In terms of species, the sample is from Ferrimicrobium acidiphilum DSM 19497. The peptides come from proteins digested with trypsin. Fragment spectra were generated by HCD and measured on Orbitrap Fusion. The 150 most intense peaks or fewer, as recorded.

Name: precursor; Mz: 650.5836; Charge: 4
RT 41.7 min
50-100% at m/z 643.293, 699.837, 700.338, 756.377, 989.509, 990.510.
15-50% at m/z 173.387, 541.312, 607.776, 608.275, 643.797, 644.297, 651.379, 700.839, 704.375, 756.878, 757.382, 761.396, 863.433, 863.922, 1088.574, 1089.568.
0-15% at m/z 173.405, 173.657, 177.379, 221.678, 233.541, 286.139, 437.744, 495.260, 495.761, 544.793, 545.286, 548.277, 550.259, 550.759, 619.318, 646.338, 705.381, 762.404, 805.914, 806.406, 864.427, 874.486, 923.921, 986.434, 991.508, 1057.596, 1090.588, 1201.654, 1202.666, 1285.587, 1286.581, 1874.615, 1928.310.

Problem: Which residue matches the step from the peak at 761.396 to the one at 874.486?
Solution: The match is leucine or isoleucine (L/I): gap 113.090, residue mass 113.084.

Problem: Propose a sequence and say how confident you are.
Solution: RAAELYGLDVLIADIDDHAANSTR
Match confidence: 99%

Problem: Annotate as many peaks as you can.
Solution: 699.837 = y13++, 700.338 = y13++ isotope, 643.293 = y12++, 989.509 = b9, 756.377 = y7, 990.510 = b9 isotope, 1088.574 = b10, 643.797 = y12++ isotope, 761.396 = b7, 700.839 = y13++ 2nd isotope, 1089.568 = b10 isotope, 607.776 = y11++, 863.433 = y16++, 608.275 = y11++ isotope, 757.382 = y7 isotope, 541.312 = b5, 644.297 = y12++ 2nd isotope, 704.375 = b6, 550.259 = y10++, 544.793 = b10++, 986.434 = y9, 1201.654 = b11, 874.486 = b8, 1286.581 = y12 isotope, 805.914 = y15++, 495.761 = b9++ isotope, 1285.587 = y12, 991.508 = b9 2nd isotope, 762.404 = b7 isotope, 495.260 = b9++, 619.318 = y6, 550.759 = y10++ isotope, 1202.666 = b11 isotope, 548.277 = y5, 705.381 = b6 isotope, 437.744 = b8++, 286.139 = int. GLD

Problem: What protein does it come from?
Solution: Prephenate dehydratase (pheA1, A0A0D8FTF4), residues 159 to 182.

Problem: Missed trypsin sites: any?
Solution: The enzyme failed to cut after R1, giving a count of 1.

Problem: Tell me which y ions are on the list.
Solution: y5, y6, y7, y9, y10, y11, y12, y13, y15 and y16.

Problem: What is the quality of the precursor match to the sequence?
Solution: Theoretical m/z = 650.5832, thus error = +0.6 ppm.